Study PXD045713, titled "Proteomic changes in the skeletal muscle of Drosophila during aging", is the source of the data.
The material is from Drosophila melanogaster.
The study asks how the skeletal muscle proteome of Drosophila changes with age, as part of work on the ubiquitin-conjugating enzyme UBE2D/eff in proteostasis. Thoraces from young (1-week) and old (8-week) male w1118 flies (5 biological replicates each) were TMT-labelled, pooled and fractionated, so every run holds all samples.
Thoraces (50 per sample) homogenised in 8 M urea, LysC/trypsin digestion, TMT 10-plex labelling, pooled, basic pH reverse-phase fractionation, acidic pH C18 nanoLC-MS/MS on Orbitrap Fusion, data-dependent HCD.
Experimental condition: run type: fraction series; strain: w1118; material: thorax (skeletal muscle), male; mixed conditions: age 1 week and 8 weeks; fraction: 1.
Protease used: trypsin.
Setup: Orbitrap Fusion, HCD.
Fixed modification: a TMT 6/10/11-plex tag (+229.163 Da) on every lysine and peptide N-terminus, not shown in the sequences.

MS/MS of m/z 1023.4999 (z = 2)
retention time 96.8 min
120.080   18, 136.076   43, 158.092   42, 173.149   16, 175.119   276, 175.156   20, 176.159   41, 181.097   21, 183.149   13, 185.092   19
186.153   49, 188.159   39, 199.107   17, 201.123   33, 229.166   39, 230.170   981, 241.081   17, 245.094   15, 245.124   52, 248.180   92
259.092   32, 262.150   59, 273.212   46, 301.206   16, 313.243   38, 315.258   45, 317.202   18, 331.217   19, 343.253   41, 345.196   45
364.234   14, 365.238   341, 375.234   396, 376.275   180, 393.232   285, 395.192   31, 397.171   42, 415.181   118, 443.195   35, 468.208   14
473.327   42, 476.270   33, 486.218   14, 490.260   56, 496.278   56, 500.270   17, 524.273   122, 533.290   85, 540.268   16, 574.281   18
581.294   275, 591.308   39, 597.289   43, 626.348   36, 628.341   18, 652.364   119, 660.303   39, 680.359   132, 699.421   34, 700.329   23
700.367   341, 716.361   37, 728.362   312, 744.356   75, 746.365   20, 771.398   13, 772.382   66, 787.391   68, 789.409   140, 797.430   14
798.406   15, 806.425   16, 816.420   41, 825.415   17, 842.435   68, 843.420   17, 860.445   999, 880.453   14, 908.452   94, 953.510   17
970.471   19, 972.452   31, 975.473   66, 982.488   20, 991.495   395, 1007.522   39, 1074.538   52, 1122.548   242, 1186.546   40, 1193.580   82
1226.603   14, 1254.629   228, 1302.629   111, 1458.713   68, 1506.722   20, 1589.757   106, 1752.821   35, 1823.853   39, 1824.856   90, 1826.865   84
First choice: YMGFPM[Oxidation]VDAPTTDISR
Certainty: 75%
Not ruled out: YM[Oxidation]GFPMVDAPTTDISR [25%]
These differ only in where the modification sits.
Observed mass: 2044.985 Da
Ion assignments, assuming the first: 120.080 [imm. F]; 136.076 [imm. Y]; 158.092 [y1-17]; 175.119 [y1]; 181.097 [int PT-18]; 199.107 [int PT]; 201.123 [int IS]; 230.170 [tag ion]; 245.094 [int PM[Oxidation]]; 245.124 [y2-17]; 262.150 [y2]; 365.238 [a1]; 375.234 [y3]; 393.232 [b1]; 415.181 [int PTTD]; 490.260 [y4]; 496.278 [a2]; 524.273 [b2]; 574.281 [y5-17]; 581.294 [b3]; 591.308 [y5]; 700.367 [a4]; 728.362 [b4]; 771.398 [y7-18]; 772.382 [y7-17]; 789.409 [y7]; 825.415 [b5]; 842.435 [y8-18]; 843.420 [y8-17]; 860.445 [y8]; 908.452 [b6-64]; 972.452 [b6]; 975.473 [y9]; 991.495 [precursor-64^2+]; 1007.522 [b7-64]; 1074.538 [y10]; 1122.548 [b8-64]; 1186.546 [b8]; 1193.580 [b9-64]; 1254.629 [y12-64]; 1458.713 [y14-64]; 1589.757 [y15-64]